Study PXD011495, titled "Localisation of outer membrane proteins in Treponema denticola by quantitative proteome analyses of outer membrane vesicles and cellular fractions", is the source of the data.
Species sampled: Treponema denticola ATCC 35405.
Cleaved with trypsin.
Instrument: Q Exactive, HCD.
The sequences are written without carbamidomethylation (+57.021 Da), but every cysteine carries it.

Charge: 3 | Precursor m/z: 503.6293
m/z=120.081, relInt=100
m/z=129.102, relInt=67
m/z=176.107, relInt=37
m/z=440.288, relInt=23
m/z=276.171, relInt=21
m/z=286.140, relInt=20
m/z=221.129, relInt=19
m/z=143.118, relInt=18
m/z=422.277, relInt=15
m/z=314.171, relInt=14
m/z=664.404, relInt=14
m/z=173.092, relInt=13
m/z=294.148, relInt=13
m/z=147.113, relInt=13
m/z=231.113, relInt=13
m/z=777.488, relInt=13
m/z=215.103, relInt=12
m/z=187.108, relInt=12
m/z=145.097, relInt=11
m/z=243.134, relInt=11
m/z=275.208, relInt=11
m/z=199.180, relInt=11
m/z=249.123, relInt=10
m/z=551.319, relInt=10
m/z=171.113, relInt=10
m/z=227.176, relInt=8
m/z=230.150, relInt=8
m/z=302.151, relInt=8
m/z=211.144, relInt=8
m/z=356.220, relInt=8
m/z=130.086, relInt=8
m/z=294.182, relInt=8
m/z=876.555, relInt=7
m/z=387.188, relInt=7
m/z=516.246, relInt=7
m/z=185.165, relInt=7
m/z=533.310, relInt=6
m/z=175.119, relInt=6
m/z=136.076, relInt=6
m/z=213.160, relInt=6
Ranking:
  FTAVDVVIIEFKK, 0.99
Chemical formula: C73H117N15O19; Calculated monoisotopic mass: 1507.8650 Da; Mass error: +0.7 ppm; Share of listed intensity explained: 82%; Bonds covered: 8 of 12; Protein match: ATPase family protein (TDE_0229, Q73R62); Location: 492-504; Observed mass: 1507.866 Da
Marked peaks:
147.113,y1
275.208,y2
422.277,y3
551.319,y4
664.404,y5
777.488,y6
876.555,y7
249.123,b2
129.102,y1-18
130.086,y1-17
533.310,y4-18
231.113,b2-18
302.151,b3-18
516.246,b5-18
221.129,a2
143.118,internal AV-28
145.097,internal TA-28
171.113,internal AV
173.092,internal TA
185.165,internal VI-28
187.108,internal VD-28
199.180,internal II-28
213.160,internal VI
215.103,internal VD
227.176,internal II
243.134,internal IE
276.171,internal FK
286.140,internal AVD
314.171,internal VDV
356.220,internal IIE
387.188,internal TAVD
120.081,imm. F